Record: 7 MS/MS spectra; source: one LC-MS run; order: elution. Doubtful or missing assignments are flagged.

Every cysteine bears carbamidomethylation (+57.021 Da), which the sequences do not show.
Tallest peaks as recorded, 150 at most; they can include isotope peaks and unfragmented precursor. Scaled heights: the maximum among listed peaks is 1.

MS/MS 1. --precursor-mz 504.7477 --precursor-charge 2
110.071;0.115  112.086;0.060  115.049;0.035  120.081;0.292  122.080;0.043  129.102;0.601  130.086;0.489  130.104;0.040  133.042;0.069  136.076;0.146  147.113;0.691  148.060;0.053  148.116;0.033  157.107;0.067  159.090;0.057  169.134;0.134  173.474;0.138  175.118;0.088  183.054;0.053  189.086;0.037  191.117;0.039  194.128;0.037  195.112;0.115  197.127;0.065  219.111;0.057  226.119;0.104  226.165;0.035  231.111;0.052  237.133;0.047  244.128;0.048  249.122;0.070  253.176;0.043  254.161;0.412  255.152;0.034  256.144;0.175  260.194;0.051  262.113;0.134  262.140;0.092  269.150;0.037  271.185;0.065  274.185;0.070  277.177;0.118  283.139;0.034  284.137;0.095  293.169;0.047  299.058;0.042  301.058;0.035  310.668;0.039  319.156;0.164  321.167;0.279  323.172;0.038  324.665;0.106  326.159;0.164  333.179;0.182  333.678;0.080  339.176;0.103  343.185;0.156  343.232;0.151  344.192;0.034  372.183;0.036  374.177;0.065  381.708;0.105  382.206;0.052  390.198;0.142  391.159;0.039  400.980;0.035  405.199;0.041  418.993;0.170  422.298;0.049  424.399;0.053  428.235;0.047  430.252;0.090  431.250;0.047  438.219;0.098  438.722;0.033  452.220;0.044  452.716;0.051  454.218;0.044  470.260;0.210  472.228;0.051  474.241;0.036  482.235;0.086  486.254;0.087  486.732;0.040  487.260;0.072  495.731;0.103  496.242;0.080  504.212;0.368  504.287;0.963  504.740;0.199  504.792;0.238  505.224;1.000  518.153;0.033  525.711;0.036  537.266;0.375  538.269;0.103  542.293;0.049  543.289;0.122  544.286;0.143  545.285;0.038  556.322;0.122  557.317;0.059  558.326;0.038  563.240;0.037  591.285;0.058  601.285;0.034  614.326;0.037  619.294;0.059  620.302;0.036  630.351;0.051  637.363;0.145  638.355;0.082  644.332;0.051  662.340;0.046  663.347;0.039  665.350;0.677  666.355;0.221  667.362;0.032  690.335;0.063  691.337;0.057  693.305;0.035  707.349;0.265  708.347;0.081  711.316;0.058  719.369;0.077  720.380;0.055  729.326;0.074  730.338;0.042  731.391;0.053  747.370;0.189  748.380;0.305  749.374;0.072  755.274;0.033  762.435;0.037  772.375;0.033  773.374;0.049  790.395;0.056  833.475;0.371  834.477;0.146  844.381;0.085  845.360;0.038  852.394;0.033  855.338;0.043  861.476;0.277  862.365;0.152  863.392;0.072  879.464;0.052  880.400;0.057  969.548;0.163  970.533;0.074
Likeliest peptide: none found

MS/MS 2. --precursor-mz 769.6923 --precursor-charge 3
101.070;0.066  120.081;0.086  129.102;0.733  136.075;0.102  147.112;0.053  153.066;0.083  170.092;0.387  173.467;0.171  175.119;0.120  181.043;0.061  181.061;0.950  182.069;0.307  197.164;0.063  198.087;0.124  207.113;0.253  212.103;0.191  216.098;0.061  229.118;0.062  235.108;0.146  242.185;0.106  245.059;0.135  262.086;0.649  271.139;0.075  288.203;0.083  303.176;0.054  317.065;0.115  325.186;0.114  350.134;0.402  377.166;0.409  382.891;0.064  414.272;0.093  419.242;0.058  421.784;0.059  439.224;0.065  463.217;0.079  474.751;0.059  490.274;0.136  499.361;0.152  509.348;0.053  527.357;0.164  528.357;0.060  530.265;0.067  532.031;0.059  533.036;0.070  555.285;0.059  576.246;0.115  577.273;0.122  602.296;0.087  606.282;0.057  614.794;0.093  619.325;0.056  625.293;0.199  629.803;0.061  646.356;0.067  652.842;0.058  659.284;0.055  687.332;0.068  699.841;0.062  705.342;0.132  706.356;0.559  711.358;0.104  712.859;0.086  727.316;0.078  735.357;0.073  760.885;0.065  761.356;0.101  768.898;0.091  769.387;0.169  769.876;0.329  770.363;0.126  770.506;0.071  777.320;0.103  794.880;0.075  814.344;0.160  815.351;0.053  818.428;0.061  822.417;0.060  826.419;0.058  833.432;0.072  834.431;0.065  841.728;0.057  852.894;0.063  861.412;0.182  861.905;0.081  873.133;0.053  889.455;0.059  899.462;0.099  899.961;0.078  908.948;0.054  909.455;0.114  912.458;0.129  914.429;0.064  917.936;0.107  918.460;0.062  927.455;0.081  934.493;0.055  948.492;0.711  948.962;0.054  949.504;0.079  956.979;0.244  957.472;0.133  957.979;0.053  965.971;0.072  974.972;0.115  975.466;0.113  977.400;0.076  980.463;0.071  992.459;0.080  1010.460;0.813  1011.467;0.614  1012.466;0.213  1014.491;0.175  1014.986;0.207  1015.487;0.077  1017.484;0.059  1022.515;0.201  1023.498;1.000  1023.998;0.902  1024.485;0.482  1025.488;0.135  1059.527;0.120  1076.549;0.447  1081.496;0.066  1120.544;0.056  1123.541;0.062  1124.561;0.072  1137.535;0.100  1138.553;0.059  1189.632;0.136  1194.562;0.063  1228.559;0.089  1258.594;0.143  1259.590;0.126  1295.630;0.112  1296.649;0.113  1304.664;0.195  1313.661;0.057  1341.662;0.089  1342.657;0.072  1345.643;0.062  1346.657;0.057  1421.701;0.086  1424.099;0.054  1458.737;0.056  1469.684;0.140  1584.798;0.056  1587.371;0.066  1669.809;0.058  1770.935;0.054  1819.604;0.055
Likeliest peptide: unidentified

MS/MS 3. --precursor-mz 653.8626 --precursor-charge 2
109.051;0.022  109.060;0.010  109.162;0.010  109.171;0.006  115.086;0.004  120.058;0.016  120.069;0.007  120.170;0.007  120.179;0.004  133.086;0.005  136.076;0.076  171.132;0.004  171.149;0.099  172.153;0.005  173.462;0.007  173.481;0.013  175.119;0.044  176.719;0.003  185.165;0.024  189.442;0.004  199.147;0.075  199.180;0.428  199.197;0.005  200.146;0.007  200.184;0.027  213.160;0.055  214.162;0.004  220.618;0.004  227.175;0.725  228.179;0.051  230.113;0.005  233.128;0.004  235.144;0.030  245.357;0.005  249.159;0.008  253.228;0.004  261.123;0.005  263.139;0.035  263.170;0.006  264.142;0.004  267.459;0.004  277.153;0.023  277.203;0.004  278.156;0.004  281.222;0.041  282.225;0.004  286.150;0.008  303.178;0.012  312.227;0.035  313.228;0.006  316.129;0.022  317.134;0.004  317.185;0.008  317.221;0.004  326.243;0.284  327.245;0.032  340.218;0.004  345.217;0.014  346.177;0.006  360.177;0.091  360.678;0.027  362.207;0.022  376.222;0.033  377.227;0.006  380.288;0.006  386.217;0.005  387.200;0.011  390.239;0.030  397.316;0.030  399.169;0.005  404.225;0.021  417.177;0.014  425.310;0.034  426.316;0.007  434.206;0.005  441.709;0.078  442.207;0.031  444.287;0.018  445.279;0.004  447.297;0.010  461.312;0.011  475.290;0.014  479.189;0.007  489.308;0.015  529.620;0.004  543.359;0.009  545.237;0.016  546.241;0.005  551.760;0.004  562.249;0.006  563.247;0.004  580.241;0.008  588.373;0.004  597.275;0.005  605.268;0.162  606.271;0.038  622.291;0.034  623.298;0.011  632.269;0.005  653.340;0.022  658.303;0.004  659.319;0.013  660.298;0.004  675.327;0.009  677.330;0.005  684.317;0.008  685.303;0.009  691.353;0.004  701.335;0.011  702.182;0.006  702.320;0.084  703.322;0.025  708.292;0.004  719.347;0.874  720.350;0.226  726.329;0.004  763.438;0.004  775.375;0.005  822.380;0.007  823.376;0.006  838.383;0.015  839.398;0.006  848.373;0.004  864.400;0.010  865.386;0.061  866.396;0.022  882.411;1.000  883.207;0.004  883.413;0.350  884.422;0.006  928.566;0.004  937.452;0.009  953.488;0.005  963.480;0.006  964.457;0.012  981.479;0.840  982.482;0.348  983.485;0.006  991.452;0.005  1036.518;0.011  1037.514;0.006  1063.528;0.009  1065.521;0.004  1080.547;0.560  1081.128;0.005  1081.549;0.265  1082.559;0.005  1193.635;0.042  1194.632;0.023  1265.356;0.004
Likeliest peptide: no reliable match

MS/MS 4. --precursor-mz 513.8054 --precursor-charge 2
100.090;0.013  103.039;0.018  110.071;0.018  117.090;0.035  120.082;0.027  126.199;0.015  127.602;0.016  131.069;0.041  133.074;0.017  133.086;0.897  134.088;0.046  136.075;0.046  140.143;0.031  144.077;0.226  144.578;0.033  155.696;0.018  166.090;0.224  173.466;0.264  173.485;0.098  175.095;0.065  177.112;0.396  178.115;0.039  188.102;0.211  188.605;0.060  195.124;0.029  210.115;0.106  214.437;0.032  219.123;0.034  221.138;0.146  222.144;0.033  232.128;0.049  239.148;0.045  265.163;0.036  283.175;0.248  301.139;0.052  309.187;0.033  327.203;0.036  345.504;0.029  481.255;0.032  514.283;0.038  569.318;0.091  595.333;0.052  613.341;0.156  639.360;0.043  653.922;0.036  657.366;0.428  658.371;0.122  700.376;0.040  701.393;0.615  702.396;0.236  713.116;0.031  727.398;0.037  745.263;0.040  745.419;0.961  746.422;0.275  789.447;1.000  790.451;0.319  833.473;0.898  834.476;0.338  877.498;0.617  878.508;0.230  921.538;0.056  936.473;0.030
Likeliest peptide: none found

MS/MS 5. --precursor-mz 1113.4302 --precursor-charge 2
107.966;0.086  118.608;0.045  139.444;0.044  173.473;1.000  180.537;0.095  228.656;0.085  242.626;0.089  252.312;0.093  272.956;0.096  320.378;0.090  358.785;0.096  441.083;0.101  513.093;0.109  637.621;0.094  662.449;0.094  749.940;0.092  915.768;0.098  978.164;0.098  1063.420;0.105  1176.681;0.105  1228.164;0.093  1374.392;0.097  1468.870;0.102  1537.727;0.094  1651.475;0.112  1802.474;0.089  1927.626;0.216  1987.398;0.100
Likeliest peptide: unidentified

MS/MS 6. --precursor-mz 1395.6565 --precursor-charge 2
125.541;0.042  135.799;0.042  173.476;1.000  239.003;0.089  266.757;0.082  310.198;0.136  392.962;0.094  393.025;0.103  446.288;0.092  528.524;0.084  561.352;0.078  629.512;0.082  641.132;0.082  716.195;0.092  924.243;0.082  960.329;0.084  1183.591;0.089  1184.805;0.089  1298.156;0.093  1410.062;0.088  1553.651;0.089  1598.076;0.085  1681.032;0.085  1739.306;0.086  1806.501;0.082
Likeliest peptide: no confident match

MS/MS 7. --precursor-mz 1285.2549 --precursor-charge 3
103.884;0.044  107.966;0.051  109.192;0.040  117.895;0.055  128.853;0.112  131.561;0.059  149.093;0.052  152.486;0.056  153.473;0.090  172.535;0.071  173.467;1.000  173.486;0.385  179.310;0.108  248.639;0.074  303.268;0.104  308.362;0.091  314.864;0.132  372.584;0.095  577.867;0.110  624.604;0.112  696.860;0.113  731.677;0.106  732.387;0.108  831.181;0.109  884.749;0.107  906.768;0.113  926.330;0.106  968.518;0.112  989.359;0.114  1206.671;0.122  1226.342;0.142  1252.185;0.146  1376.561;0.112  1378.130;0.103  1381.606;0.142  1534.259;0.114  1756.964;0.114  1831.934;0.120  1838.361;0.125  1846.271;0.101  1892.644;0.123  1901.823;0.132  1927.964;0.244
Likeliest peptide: unidentified

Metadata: The sample analysed here came from Mus musculus. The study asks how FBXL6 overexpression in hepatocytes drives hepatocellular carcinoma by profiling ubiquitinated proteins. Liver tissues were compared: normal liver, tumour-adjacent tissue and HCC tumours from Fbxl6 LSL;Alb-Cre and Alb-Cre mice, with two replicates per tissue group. Tissue ground in liquid nitrogen, lysed in 8 M urea with protease inhibitors and sonicated; proteins digested and ubiquitinated peptides enriched for label-free quantitative ubiquitomics on an Orbitrap Fusion. Experimental condition: material: liver tissue; health: normal tissue. The peptides come from proteins digested with trypsin. The instrument in this experiment was Orbitrap Fusion; ions were fragmented by HCD.